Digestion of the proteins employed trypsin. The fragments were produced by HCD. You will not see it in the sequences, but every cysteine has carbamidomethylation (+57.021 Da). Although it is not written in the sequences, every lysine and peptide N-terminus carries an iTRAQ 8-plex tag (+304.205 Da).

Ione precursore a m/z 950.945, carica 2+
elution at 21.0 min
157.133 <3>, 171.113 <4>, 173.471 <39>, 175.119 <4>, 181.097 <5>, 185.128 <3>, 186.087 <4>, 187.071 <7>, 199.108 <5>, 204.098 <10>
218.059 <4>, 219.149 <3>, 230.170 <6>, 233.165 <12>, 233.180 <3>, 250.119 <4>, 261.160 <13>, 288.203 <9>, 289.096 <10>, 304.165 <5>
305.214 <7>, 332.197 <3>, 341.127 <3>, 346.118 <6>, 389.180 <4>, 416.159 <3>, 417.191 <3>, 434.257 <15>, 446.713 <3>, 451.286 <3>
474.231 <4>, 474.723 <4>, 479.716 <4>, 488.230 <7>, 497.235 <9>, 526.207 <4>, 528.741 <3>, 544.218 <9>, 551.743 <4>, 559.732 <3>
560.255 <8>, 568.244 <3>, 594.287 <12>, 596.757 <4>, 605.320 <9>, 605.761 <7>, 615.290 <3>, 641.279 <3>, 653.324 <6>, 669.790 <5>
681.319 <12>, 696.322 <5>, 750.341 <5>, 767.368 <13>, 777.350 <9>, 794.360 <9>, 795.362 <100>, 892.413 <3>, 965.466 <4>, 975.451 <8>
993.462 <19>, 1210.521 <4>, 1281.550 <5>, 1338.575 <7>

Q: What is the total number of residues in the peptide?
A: Peptide length = 15 residues.

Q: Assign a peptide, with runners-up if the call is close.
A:
1. ECSNPTCGAGVFLAN	0.99

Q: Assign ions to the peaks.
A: 157.133 (int LA-CO), 171.113 (int PT-CO), 181.097 (int PT-H2O), 185.128 (int LA), 186.087 (y(2)-H2O), 187.071 (y(2)-NH3), 199.108 (int PT), 204.098 (y(2)), 218.059 (int CG), 233.165 (int FL-CO), 261.160 (int FL), 289.096 (int CGA), 304.165 (int GVF), 305.214 (intact tag), 332.197 (int FLA), 346.118 (int CGAG), 416.159 (int PTCG), 434.257 (b(1)), 544.218 (int PTCGAG), 594.287 (b(2)), 653.324 (a(3)), 681.319 (b(3)), 767.368 (a(4)), 777.350 (b(4)-H2O), 795.362 (b(4)), 892.413 (b(5)), 965.466 (a(6)), 975.451 (b(6)-H2O), 993.462 (b(6)), 1210.521 (b(8)), 1281.550 (b(9)), 1338.575 (b(10))

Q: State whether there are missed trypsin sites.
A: Zero missed sites.